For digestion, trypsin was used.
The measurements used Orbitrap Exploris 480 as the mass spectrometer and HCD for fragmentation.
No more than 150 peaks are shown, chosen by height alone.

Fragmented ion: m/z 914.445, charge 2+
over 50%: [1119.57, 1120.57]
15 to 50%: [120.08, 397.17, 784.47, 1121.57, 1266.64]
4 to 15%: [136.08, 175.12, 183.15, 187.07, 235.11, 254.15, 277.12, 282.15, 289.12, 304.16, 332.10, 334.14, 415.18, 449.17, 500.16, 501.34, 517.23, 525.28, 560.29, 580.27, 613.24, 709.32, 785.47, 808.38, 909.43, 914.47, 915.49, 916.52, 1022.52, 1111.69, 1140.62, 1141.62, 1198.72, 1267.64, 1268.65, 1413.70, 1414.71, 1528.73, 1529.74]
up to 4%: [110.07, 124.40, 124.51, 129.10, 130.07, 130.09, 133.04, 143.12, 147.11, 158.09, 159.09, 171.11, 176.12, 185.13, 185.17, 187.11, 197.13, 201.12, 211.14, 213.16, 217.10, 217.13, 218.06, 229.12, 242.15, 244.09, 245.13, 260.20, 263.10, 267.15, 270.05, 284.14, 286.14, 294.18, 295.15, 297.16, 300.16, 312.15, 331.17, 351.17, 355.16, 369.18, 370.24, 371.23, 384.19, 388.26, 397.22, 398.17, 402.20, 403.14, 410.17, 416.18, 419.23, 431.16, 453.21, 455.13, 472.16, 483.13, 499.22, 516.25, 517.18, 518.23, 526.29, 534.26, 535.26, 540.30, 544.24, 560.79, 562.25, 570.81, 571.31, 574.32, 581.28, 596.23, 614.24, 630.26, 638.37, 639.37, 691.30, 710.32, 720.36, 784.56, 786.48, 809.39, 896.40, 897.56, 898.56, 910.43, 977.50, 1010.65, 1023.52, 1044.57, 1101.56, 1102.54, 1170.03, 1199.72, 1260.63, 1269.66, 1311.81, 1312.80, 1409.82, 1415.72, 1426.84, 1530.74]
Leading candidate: EGIDFFPLTVEFEER
Assignment confidence: very high
Modified residues: none
Chemical formula: C85H122N18O27
Theoretical neutral mass: 1826.8727 Da
Share of listed intensity explained: 59%
Cleavages seen: 12 of 14
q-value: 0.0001
Observed mass: 1826.875 Da
Order not fixed by the main ion series: E1-G2, F12-E13
Ion assignments:
b10: 1119.57
b10 isotope: 1120.57
y10: 1266.64
b4-H2O: 397.17
F immonium: 120.08
b10 2nd isotope: 1121.57
y10 isotope: 1267.64
y7: 909.43
y12: 1528.73
y1: 175.12
b2: 187.07
b6: 709.32
y4: 580.27
y11 isotope: 1414.71
b4: 415.18
y6: 808.38
y11: 1413.70
y12 isotope: 1529.74
y8: 1022.52
y10 2nd isotope: 1268.65
b3-H2O: 282.15
int. EF: 277.12
int. DF-CO: 235.11
y2: 304.16
y9^2: 560.29
int. PL-CO: 183.15
int. DF: 263.10
b5: 562.25
int. GID: 286.14
b4-H2O isotope: 398.17
y7 isotope: 910.43
int. PL: 211.14
b5-H2O: 544.24
a5: 534.26
int. ID: 229.12
b3: 300.16
int. FP-CO: 217.13
b6 isotope: 710.32
int. FP: 245.13
y12 2nd isotope: 1530.74
int. GI: 171.11
int. GI-CO: 143.12
int. FF: 295.15
b10-H2O: 1101.56
int. TV: 201.12
y8 isotope: 1023.52
y6 isotope: 809.39
int. PLTVE: 540.30
y11 2nd isotope: 1415.72
y9^2 isotope: 560.79
b6-H2O: 691.30
y4 isotope: 581.28
int. DFF: 410.17
b4 isotope: 416.18
int. FF-CO: 267.15
y10 3rd isotope: 1269.66
y1-NH3: 158.09
a5 isotope: 535.26
y9-NH3: 1102.54
y1 isotope: 176.12